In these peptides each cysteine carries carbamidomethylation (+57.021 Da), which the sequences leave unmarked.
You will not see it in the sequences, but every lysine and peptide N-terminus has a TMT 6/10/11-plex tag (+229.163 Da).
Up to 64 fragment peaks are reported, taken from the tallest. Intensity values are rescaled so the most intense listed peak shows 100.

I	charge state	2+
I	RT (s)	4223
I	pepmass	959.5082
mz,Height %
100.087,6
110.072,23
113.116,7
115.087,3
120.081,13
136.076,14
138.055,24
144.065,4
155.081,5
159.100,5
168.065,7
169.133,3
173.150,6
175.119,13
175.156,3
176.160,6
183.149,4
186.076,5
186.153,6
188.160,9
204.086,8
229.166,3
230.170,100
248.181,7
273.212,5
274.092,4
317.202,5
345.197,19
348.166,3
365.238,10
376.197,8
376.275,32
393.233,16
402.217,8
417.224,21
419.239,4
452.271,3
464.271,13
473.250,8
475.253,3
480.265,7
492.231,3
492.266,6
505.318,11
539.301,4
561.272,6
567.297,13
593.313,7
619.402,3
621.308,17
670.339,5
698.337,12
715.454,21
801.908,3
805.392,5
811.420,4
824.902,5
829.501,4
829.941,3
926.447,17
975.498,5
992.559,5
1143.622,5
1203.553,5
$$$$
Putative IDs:
#1 YSSMIDYNPLEK [high]
Mods: only the fixed ones; Elemental formula: C81[13C]8H138N16[15N]2O26S; Calculated monoisotopic mass: 1916.9959 Da; Mass error: +3.1 ppm; Explained intensity: 45%; Bonds covered: 10 of 11; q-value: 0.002; Neutral mass: 1917.002 Da; Order taken from the database: P9-L10
Peak labels: imm(Y) at 136.076, whole tag at 230.170, a1 at 365.238, y1 at 376.275, b1 at 393.233, a2 at 452.271, b2 at 480.265, y2 at 505.318, a3 at 539.301, b3 at 567.297, a4 at 670.339, b4 at 698.337, y4 at 715.454, b5 at 811.420, y5 at 829.501, b6 at 926.447, y6 at 992.559, b8 at 1203.553

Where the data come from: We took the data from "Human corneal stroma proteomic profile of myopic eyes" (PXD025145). Derived from Homo sapiens. Recorded for this sample: run type: fraction series; material: corneal stroma tissue (surgical lenticule); clinical group: myopia; tmt channels: low myopia (3 pools) and high myopia (3 pools); fraction: fraction 8. Proteolysis: trypsin. Setup: Q Exactive, HCD.